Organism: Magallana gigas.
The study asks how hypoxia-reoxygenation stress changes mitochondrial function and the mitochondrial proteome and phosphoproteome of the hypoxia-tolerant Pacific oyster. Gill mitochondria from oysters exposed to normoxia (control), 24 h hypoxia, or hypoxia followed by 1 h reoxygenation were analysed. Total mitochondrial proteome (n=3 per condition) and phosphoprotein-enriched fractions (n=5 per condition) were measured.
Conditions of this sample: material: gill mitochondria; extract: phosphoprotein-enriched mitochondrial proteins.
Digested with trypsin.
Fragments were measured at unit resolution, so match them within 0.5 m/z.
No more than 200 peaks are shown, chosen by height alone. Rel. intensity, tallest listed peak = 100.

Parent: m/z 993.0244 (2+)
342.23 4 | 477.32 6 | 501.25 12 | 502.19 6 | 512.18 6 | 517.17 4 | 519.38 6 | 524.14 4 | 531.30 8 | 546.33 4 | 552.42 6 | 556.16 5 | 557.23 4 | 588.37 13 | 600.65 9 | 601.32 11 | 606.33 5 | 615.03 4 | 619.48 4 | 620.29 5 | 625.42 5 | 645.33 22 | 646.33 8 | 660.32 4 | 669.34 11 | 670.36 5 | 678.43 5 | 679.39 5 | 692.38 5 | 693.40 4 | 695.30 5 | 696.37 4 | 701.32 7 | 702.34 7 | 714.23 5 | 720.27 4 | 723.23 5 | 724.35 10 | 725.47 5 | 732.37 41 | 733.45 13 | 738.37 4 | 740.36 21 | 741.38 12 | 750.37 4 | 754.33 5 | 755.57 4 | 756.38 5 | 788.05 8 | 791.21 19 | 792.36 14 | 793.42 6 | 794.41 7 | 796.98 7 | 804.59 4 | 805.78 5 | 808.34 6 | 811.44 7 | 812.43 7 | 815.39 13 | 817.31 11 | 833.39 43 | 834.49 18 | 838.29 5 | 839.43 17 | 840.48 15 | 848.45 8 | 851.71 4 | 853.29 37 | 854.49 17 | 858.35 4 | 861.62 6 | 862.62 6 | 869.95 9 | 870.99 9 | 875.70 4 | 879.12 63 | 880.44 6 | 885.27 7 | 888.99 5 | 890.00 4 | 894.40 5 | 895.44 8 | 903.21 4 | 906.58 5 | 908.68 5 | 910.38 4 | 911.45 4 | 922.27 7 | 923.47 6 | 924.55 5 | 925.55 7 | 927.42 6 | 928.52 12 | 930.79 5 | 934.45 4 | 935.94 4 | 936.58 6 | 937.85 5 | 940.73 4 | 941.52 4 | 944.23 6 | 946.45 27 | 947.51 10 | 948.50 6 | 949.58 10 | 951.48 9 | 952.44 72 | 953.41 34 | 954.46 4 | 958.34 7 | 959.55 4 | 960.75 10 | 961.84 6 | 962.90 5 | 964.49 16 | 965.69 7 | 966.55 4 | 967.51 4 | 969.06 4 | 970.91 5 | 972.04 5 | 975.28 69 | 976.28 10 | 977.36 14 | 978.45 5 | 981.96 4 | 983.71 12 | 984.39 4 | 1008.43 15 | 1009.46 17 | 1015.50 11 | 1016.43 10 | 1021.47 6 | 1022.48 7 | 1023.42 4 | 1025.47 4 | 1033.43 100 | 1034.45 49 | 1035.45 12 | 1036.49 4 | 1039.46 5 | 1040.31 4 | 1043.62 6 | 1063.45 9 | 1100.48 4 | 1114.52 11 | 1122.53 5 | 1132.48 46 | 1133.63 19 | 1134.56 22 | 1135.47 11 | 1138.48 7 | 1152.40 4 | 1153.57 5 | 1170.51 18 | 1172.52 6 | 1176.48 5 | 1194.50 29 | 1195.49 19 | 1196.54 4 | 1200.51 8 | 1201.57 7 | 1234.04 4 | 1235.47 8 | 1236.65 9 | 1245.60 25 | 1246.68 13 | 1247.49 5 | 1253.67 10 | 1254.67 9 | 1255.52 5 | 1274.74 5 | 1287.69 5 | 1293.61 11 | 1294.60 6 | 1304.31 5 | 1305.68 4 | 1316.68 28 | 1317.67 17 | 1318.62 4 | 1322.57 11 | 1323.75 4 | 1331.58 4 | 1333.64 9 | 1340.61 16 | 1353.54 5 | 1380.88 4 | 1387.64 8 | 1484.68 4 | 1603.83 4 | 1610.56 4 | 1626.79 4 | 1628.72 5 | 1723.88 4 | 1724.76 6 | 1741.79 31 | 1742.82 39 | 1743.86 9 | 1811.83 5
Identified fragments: y5 501.25; y6 588.37; y7 645.33; y8 732.37; y9 833.39; y10 946.45; y11 1033.43; y12 1132.48; y13 1245.60; y14 1316.68; y18^2 879.12; b6 669.34; b7 740.36; b8 853.29; b9 952.44; b10 1039.46; b12 1253.67; b13 1340.61; b15 1484.68; b17 1628.72; b18 1741.79; y9-H2O 815.39; y11-H2O 1015.50; y12-H2O 1114.52; b9-H2O 934.45; b10-H2O 1021.47; b11-H2O 1134.56; b13-H2O 1322.57; b18-H2O 1723.88; y5 13C 502.19; y7 13C 646.33; b6 13C 670.36; y8 13C 733.45; b7 13C 741.38; y9 13C 834.49; b8 13C 854.49; y10 13C 947.51; b9 13C 953.41; y11 13C 1034.45; b10 13C 1040.31; y12 13C 1133.63; b11-H2O 13C 1135.47; y13 13C 1246.68; b12 13C 1254.67; y14 13C 1317.67; b13-H2O 13C 1323.75; b18 13C 1742.82
Candidate peptides:
  IDPEDVALVSLTSGSSGLPK 0.99
PTMs: none; Monoisotopic mass: 1984.0365 Da; Precursor mass error: -1.1 ppm; Explained intensity: 48%; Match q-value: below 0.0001; Source protein: 4-coumarate--CoA ligase-like 7 (CGI_10015679, K1QHV2); Location: 124-143; Organism: Magallana gigas; Observed mass: 1984.034 Da